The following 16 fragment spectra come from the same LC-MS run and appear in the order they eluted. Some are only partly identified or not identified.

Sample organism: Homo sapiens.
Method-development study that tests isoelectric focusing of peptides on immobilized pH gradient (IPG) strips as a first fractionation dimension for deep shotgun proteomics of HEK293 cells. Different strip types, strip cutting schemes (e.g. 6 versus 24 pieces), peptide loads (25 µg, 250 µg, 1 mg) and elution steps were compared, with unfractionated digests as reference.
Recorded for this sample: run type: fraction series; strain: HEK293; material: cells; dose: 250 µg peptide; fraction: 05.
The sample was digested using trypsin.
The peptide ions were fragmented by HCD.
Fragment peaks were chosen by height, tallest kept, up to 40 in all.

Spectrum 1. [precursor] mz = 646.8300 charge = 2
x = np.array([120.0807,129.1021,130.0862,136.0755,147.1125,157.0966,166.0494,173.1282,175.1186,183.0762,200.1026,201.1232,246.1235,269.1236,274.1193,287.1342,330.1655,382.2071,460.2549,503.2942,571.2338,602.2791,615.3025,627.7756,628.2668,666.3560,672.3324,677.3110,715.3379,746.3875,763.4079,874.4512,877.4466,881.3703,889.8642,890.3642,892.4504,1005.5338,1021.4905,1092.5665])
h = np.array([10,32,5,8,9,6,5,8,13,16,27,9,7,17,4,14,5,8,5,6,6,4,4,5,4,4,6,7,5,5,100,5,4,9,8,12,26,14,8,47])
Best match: AQSLEPYGTGLR picked at isotope +1
Est. probability: 90%
Not ruled out: none found
Peak identities: immonium Y 136.0755, internal SL-CO 173.1282, y1 175.1186, b2-NH3 183.0762, b2 200.1026, internal SL 201.1232, b3-H2O 269.1236, b3 287.1342, internal SLE 330.1655, y7^2 382.2071, y5 503.2942, y6 666.3560, y7-NH3 746.3875, y7 763.4079, y8 892.4504, y9 1005.5338, y10 1092.5665

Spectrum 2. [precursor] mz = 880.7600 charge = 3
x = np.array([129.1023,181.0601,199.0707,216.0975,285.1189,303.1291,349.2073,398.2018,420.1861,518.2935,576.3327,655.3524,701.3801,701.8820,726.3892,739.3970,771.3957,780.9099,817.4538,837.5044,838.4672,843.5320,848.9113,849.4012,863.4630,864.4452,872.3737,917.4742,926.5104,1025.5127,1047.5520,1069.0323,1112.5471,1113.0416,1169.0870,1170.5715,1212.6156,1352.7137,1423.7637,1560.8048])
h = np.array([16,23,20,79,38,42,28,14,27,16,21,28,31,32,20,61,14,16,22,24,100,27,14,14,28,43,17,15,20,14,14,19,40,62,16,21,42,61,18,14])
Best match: SQSLSSTDSSVHAPSEITVAHGSGLGK picked at isotope +1
Est. probability: 90%
Not ruled out: none found
Peak identities: y1-H2O 129.1023, b2-NH3 199.0707, b2 216.0975, b3-H2O 285.1189, b3 303.1291, b4-H2O 398.2018, y6 518.2935, y7 655.3524, y8 726.3892, y16^2 780.9099, y19^2 917.4742, y10 926.5104, y21^2 1025.5127, y22^2 1069.0323, y23^2 1112.5471, y23^2 isotope 1113.0416, y24^2 1169.0870, y25^2 1212.6156, y14 1352.7137, y15 1423.7637, y16 1560.8048

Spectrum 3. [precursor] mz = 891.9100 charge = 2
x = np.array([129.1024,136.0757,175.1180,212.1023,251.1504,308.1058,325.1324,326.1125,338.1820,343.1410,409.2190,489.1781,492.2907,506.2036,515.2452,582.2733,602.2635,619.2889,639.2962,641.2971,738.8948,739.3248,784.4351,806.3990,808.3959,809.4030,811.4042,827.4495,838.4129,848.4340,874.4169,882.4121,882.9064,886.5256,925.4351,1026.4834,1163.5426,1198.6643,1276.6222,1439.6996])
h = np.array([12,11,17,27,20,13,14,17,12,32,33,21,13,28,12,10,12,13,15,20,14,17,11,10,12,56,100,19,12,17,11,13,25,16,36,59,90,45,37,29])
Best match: NPMYIHTSVSQDFSR picked at isotope +1
Est. probability: 90%
Not ruled out: none found
Peak identities: immonium Y 136.0757, y1 175.1180, b2 212.1023, internal IH 251.1504, b3-H2O 325.1324, b3-NH3 326.1125, b3 343.1410, y3 409.2190, b4-NH3 489.1781, b4 506.2036, y10^2 582.2733, b5-NH3 602.2635, b5 619.2889, y6 739.3248, y7 838.4129, prec-H2O^2 882.4121, prec-NH3^2 882.9064, y8 925.4351, y9 1026.4834, y10 1163.5426, y11 1276.6222, y12 1439.6996

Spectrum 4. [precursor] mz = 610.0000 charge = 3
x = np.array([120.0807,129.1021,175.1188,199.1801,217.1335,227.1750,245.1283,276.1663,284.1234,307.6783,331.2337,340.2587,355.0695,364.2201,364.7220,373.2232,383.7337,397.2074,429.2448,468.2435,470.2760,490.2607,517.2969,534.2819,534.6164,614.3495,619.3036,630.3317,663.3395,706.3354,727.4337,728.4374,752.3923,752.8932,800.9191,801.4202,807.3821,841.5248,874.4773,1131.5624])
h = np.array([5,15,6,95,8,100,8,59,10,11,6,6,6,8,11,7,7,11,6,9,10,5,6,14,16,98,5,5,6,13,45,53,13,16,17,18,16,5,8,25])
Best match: LLPPFKPQVTSEVDTR picked at isotope +1
Est. probability: 90%
Not ruled out: none found
Peak identities: immonium F 120.0807, y1 175.1188, a2 199.1801, internal PF-CO 217.1335, b2 227.1750, internal PF 245.1283, y2 276.1663, internal PFK 373.2232, internal PPFK 470.2760, y4 490.2607, y14^3 534.2819, y14^3 isotope 534.6164, y5 619.3036, y11^2 630.3317, y6 706.3354, y13^2 752.3923, y13^2 isotope 752.8932, y14^2 800.9191, y14^2 isotope 801.4202, y7 807.3821, y10 1131.5624

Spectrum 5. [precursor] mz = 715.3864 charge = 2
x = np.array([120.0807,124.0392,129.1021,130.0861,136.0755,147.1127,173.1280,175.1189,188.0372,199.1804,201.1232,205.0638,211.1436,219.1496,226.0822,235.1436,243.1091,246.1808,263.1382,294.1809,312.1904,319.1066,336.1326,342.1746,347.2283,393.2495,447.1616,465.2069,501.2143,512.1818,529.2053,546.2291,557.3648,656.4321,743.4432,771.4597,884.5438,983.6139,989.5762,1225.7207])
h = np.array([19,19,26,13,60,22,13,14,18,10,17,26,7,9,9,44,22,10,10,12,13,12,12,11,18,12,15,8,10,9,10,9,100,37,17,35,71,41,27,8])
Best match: GM(+15.99)NQVLDVPLTVK
Est. probability: 99%
Not ruled out: none found
Peak identities: y1-H2O 129.1021, y1-NH3 130.0861, y1 147.1127, internal TV-CO 173.1280, internal TV 201.1232, b2 205.0638, internal PL 211.1436, internal NQ 243.1091, y2 246.1808, internal PLT-H2O 294.1809, internal PLT 312.1904, b3 319.1066, internal NQV 342.1746, y3 347.2283, b4 447.1616, b5-NH3 529.2053, b5 546.2291, y5 557.3648, y6 656.4321, y7 771.4597, y8 884.5438, y9 983.6139, y11 1225.7207

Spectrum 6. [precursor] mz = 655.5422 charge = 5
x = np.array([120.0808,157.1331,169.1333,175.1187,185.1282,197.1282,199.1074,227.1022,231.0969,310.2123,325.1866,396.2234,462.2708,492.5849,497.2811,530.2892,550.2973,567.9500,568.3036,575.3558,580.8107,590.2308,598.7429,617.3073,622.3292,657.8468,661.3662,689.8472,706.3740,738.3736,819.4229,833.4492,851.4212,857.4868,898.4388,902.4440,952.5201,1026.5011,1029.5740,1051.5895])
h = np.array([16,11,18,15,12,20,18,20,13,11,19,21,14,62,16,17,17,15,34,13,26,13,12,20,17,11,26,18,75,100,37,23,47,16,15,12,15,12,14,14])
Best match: TAPVQAPPAPVIVTETPEPAM(+15.99)TSGVYRPPGAR
Est. probability: 90%
Not ruled out: none found
Peak identities: internal PV-CO 169.1333, y1 175.1187, internal PV 197.1282, internal TP 199.1074, internal PE 227.1022, internal TE 231.0969, internal PVI 310.2123, internal PVQ 325.1866, internal APVQ 396.2234, internal PPAPV 462.2708, y14^3 492.5849, y10^2 530.2892, b6-H2O 550.2973, y16^3 567.9500, b6 568.3036, internal PPAPVI 575.3558, y11^2 580.8107, y13-CH4SO^2 657.8468, y13^2 689.8472, y14-CH4SO^2 706.3740, y14^2 738.3736, y16-CH4SO^2 819.4229, b9 833.4492, y16^2 851.4212, b11 1029.5740

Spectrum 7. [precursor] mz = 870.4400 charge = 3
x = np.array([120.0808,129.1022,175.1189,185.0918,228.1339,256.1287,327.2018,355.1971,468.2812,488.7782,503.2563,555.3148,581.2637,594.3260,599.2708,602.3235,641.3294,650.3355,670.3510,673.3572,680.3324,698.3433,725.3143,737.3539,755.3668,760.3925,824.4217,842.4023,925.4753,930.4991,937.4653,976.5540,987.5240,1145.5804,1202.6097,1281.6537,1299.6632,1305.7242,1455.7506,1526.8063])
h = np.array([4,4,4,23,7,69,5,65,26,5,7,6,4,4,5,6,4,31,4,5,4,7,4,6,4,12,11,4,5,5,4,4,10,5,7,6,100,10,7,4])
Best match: (+43.01)-AAAVLSGPSAGSAAGVPGGTGGLSAVSSGPR
Est. probability: 90%
Not ruled out: none found
Peak identities: y1 175.1189, internal PS 185.0918, internal AGV 228.1339, internal PSA 256.1287, internal LSGP 355.1971, y5 503.2563, y6 602.3235, y15-H2O^2 641.3294, y15^2 650.3355, y7 673.3572, y8 760.3925, b11 925.4753, y10 930.4991, y11 987.5240, y13 1145.5804, y14 1202.6097, y15-H2O 1281.6537, y15 1299.6632, y17 1455.7506

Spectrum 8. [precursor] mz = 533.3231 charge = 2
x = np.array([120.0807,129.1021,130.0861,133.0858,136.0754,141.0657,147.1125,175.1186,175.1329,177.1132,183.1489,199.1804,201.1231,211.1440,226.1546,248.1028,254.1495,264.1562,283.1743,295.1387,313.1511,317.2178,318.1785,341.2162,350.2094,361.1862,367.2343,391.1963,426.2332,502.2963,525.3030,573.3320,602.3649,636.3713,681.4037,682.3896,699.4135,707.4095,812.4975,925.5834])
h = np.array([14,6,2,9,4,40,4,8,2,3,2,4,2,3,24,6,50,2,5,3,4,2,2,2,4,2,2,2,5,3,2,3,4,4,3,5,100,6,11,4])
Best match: (+43.01)-PLLPSQLVR
Est. probability: 99%
Not ruled out: none found
Peak identities: b1 141.0657, y1 175.1186, internal LP-CO 183.1489, internal LP 211.1440, a2 226.1546, b2 254.1495, internal PSQ-H2O 295.1387, internal PSQ 313.1511, internal QLV 341.2162, y6^2 350.2094, b3 367.2343, internal LPSQ 426.2332, internal PSQLV 525.3030, y5 602.3649, y6-H2O 681.4037, y6-NH3 682.3896, y6 699.4135, y7 812.4975, y8 925.5834

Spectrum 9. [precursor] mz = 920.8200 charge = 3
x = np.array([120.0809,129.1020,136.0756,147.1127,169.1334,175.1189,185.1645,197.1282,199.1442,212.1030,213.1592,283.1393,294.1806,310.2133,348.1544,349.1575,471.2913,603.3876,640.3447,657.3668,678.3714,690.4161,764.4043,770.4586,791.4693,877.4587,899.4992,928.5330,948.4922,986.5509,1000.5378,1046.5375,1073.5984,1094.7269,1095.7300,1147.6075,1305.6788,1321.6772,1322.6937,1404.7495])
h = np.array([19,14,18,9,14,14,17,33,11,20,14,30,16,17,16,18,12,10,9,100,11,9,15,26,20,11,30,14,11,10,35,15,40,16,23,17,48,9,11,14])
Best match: PVIPPVSTPGQPN(+0.98)AVGTFTEIPASNIR
Est. probability: 55%
Not ruled out: PVIPPVSTPGQPNAVGTFTEIPASNIR picked at isotope +1 - 40%
Either deamidation, or the instrument picked a heavier isotope.
Peak identities (top candidate): immonium F 120.0809, a2 169.1334, y1 175.1189, internal VI-CO 185.1645, b2 197.1282, internal VI 213.1592, internal PGQ 283.1393, internal PPV 294.1806, b3 310.2133, b6 603.3876, y6-NH3 640.3447, y6 657.3668, b7 690.4161, y7 770.4586, b8 791.4693, y8 899.4992, y9 1000.5378, b11 1073.5984, y10 1147.6075, y12 1305.6788, y13 1404.7495

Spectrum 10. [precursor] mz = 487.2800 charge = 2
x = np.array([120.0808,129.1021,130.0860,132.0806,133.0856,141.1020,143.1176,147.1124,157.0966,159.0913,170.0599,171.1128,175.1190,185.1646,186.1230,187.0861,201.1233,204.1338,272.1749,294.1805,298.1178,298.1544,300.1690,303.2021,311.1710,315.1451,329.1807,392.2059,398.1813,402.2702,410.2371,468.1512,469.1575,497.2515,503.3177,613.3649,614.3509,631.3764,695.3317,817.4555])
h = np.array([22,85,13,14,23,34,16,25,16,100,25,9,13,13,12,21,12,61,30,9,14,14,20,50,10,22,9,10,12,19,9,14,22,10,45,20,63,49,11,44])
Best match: (+43.01)-LWQTVVGK
Est. probability: 90%
Not ruled out: none found
Peak identities: a1 129.1021, y1-NH3 130.0860, y1 147.1124, b1 157.0966, immonium W 159.0913, y2-H2O 186.1230, internal TV 201.1233, y2 204.1338, y3 303.2021, internal QTV-H2O 311.1710, internal WQ 315.1451, internal QTV 329.1807, y4 402.2702, y5 503.3177, y6-H2O 613.3649, y6-NH3 614.3509, y6 631.3764, y7 817.4555

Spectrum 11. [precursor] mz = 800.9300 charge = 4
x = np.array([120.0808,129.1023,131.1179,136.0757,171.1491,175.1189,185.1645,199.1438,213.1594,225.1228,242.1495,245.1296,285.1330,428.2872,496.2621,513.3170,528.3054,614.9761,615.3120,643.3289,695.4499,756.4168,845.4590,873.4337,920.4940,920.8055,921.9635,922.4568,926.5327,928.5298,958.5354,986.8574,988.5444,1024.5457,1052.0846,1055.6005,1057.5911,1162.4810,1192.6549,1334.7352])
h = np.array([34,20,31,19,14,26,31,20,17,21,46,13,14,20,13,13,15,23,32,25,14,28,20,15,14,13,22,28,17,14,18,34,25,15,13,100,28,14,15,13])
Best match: LQSLFEEHLQGQLQTLAAHPIANFPLQR picked at isotope +1
Est. probability: 90%
Not ruled out: none found
Peak identities: immonium F 120.0808, y1 175.1189, b2-NH3 225.1228, b2 242.1495, internal FP 245.1296, y4 513.3170, y9^2 528.3054, y7 845.4590, y8 958.5354, y26^3 986.8574, y19^2 1052.0846, y9 1055.6005, y10 1192.6549, y12 1334.7352

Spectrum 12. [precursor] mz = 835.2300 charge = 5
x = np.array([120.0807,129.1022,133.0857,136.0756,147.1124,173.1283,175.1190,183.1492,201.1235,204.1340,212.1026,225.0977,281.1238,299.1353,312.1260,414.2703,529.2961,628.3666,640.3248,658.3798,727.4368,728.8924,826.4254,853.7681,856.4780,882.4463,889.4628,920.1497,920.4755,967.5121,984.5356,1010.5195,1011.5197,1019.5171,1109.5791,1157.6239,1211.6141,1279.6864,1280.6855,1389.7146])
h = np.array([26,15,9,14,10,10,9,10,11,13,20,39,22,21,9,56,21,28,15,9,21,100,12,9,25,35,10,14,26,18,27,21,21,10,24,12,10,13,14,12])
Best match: SHSVGGPLQN(+0.98)IDFTQRPFHGISTVSLPNSLQEVVDPLGK
Est. probability: 25%
Not ruled out: SHSVGGPLQNIDFTQRPFHGISTVSLPN(+0.98)SLQEVVDPLGK - 20%; SHSVGGPLQNIDFTQ(+0.98)RPFHGISTVSLPNSLQEVVDPLGK - 15%; SHSVGGPLQ(+0.98)NIDFTQRPFHGISTVSLPNSLQEVVDPLGK - 15%
The site of the modification is ambiguous.
Peak identities (top candidate): immonium F 120.0807, y1-H2O 129.1022, y1 147.1124, y2 204.1340, internal GGP 212.1026, b2 225.0977, internal PNS-H2O 281.1238, internal PNS 299.1353, b3 312.1260, y4 414.2703, y5 529.2961, y6 628.3666, y7 727.4368, y8 856.4780, y9-NH3 967.5121, y9 984.5356, y12-H2O 1280.6855

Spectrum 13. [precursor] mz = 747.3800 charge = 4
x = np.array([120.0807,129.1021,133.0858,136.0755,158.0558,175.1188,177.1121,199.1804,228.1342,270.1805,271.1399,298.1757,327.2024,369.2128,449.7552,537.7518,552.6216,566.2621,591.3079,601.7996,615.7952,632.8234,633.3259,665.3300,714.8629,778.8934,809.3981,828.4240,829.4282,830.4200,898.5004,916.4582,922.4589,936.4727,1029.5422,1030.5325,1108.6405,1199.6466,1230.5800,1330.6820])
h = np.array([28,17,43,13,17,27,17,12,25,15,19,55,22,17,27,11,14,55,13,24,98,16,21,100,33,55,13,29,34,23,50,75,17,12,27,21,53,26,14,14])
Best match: HVDAHATLNDGVVVQVMGLLSNNNQALR picked at isotope +1
Est. probability: 90%
Not ruled out: none found
Peak identities: y1 175.1188, internal LN 228.1342, internal VVQ 327.2024, b10^2 537.7518, b16^3 552.6216, b11^2 566.2621, b12^2 615.7952, b13^2 665.3300, b14^2 714.8629, b15^2 778.8934, b16^2 828.4240, y7 829.4282, y8 916.4582, b18^2 922.4589, y9 1029.5422, y11 1199.6466, b12 1230.5800, y12 1330.6820

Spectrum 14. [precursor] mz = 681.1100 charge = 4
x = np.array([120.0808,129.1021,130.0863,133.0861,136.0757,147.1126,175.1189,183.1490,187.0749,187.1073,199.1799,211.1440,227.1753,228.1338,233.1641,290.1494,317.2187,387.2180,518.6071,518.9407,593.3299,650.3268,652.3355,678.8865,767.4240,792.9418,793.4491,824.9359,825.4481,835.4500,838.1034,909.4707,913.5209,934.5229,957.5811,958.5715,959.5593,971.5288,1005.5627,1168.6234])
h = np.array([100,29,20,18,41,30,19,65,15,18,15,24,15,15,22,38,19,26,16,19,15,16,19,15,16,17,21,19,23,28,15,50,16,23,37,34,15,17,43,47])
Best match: PLQN(+0.98)LSLHPGSSALHYAVELFEGLK
Est. probability: 55%
Not ruled out: PLQ(+0.98)NLSLHPGSSALHYAVELFEGLK - 30%
The site of the modification is ambiguous.
Peak identities (top candidate): immonium F 120.0808, y1-H2O 129.1021, y1-NH3 130.0863, immonium Y 136.0757, y1 147.1126, a2 183.1490, b2 211.1440, y3 317.2187, b15^3 518.6071, b15^3 isotope 518.9407, y5 593.3299, b13^2 652.3355, b7 767.4240, y7 835.4500, y17^2 909.4707, y8 934.5229, y9 1005.5627, y10 1168.6234

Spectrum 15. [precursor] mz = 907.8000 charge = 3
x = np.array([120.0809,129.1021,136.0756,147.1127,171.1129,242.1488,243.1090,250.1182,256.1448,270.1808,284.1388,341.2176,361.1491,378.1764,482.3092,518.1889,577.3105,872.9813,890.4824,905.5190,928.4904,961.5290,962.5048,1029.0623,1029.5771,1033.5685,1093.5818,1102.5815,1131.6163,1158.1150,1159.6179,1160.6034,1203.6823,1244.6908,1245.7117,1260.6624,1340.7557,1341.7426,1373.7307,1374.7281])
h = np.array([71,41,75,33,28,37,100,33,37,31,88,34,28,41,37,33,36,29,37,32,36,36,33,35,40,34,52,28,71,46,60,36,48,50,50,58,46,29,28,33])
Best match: AGNYEEALQLYQHAVQYFLHVVK picked at isotope +1
Est. probability: 90%
Not ruled out: none found
Peak identities: immonium F 120.0809, y1-H2O 129.1021, immonium Y 136.0756, y1 147.1127, internal AV 171.1129, internal LQ 242.1488, b3 243.1090, y4 482.3092, b5-NH3 518.1889, y14^2 872.9813, y7 905.5190, y15-NH3^2 928.4904, y17^2 1029.0623, y8 1033.5685, y18^2 1093.5818, y19^2 1158.1150, y10 1203.6823, y11 1340.7557

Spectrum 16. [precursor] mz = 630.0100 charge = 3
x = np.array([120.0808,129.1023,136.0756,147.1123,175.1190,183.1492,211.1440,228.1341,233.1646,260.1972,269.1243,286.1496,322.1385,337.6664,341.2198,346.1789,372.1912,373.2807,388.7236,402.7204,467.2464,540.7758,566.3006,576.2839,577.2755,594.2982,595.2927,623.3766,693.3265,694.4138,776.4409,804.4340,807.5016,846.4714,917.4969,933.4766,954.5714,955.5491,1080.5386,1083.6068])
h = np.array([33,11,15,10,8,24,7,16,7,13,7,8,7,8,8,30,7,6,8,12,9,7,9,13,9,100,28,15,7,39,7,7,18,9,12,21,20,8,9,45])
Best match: ERPPNPIEFLASYLLK picked at isotope +1
Est. probability: 90%
Not ruled out: none found
Peak identities: immonium F 120.0808, y1-H2O 129.1023, immonium Y 136.0756, y1 147.1123, internal PI-CO 183.1492, internal PI 211.1440, y2 260.1972, b2-NH3 269.1243, b2 286.1496, internal ASY 322.1385, b6-NH3^2 337.6664, b6^2 346.1789, y3 373.2807, b7^2 402.7204, b8^2 467.2464, b9^2 540.7758, a5 566.3006, b5-H2O 576.2839, b5-NH3 577.2755, b5 594.2982, y5 623.3766, y6 694.4138, a7 776.4409, b7 804.4340, y7 807.5016, b8 933.4766, y8 954.5714, b9 1080.5386, y9 1083.6068